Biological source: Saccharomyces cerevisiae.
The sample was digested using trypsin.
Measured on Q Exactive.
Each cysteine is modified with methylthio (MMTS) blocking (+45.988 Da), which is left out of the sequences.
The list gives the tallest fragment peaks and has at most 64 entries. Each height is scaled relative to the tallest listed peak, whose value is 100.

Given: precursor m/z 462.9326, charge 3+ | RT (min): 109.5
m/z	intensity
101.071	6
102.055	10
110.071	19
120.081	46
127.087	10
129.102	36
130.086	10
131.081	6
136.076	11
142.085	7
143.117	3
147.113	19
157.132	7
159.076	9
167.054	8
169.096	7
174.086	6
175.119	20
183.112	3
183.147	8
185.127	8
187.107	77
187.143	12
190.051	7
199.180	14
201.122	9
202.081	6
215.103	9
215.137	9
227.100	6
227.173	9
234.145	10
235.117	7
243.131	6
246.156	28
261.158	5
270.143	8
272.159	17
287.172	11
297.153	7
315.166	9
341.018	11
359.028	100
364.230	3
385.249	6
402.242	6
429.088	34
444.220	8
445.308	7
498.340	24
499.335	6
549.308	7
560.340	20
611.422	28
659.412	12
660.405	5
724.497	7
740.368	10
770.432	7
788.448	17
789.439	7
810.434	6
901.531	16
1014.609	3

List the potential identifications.
DVSALLEVN[Deamidated]GLKK, very strong, 98%

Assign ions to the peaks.
102.055 = immonium E, 129.102 = y1-H2O+, 130.086 = y1-NH3+, 147.113 = y1+, 187.107 = a2+, 215.103 = b2+, 272.159 = y5-NH3++, 445.308 = y4+, 560.340 = y5+, 659.412 = y6+, 770.432 = y7-H2O+, 788.448 = y7+, 901.531 = y8+, 1014.609 = y9+